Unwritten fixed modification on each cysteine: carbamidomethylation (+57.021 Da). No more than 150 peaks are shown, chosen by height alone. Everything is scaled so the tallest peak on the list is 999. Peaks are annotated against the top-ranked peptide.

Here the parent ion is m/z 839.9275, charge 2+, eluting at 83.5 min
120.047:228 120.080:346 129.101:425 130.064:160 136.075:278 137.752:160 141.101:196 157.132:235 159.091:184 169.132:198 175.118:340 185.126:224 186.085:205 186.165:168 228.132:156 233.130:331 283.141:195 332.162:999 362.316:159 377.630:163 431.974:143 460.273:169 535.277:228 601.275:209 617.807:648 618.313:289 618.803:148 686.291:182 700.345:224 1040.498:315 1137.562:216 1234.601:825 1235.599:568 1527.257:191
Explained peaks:
y5: 535.277
y10: 1040.498
y11 +P: 1137.562
y12 +P: 1234.601
y12++: 617.807
b2 +AL: 185.126
b3 +M(+15.99): 332.162
y1-H2O: 129.101
a2: 157.132
PPGMAF internal: 601.275
immonium F: 120.080
y12++ isotope: 618.313
y12 isotope: 1235.599
Possible peptides:
  ALM(+15.99)LPPGMAFVSVSDK - 90%
Modifications: oxidation on M3
Formula: C75H123N17O22S2
Error: -3.9 ppm
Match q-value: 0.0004
Protein match: Serine-glyoxylate transaminase (sgaA, A0A0K2GGS4)
Organism: Nitrospira moscoviensis
Precursor neutral mass: 1677.840 Da
Residues whose order the peaks leave open: A1-L2, G7-V11, S12-K16

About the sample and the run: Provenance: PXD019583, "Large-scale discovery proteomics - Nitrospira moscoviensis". Species: Nitrospira moscoviensis. Recorded for this sample: run type: fraction series; strain: M-1; genome: NZ_CP011801.1; material: cells; medium: NOB mineral salts medium with nitrite; setting: membrane bioreactor, steady state; extract: soluble protein fraction, high pH reversed-phase fractionated; fraction: high pH fraction 8. Digestion enzyme: trypsin. Acquisition was done on Q Exactive.